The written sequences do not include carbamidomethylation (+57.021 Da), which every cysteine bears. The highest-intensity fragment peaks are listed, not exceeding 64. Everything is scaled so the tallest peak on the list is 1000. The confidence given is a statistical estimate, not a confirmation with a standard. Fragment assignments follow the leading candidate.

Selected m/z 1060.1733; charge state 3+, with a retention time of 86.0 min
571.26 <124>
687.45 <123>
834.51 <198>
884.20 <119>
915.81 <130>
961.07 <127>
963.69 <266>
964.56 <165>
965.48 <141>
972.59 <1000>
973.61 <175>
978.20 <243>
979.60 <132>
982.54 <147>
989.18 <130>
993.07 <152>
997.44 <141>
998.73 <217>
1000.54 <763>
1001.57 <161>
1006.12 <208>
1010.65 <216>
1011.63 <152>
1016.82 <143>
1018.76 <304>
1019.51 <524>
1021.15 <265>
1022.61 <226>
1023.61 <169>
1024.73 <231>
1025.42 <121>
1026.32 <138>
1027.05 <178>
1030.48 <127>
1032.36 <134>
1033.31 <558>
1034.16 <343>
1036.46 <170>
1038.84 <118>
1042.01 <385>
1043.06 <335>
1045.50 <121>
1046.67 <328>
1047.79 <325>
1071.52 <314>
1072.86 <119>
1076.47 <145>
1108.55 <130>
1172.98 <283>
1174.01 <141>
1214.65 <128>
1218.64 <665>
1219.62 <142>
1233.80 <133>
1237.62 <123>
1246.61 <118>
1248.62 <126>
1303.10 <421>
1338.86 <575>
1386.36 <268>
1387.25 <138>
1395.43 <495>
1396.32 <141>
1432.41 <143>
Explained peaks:
| m/z | ion |
|---|---|
| 687.45 | y6+ |
| 834.51 | y7+ |
| 963.69 | y8+ |
| 964.56 | y8+ M+1 |
| 1076.47 | y9+ |
| 1108.55 | b21++ |
| 1172.98 | b22++ |
| 1233.80 | y23++ |
| 1246.61 | b23++ |
| 1303.10 | b24++ |
| 1338.86 | b25++ |
| 1395.43 | b26++ |
Best hit: AHNFGWTN[Deamidated]GDSILADSGTEQLEFIALSQR (prob. 0.60); else AHN[Deamidated]FGWTNGDSILADSGTEQLEFIALSQR (prob. 0.10); else other (prob. 0.30)

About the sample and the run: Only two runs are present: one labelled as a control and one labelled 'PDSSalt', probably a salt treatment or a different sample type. Proteolytic enzyme: trypsin. Tandem mass spectra were obtained by CID. Low-resolution MS/MS; allow 0.5 m/z on fragment masses.